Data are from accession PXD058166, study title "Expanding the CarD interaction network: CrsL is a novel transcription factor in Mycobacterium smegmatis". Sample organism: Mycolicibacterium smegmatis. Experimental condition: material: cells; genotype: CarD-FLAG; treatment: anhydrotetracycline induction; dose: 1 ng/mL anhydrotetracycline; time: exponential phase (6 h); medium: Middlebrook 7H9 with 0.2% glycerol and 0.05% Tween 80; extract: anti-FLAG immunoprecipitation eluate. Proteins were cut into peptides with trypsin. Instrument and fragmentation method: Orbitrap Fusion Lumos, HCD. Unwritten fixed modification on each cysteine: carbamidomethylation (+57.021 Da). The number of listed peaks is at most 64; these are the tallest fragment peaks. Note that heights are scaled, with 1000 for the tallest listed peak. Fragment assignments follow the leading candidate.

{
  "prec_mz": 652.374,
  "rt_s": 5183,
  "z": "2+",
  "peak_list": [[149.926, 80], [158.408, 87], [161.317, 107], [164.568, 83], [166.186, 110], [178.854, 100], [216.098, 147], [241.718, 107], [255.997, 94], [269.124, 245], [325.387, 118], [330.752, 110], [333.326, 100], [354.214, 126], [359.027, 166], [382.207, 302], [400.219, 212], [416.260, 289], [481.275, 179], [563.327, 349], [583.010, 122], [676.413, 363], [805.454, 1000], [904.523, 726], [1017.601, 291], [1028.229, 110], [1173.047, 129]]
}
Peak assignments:
mz,ion
416.26,y4
563.33,y5
676.41,y6
805.45,y7
904.52,y8
1017.60,y9
400.22,b5
269.12,b4-H2O
382.21,b5-H2O
481.28,b6-H2O
216.10,int(GGT)
Assignment: AGGTLVELFGLAR - 0.99
Elemental formula: C59H98N16O17
Calculated mass: 1302.7296 Da
Matched intensity: 70%
Taxon: Mycolicibacterium smegmatis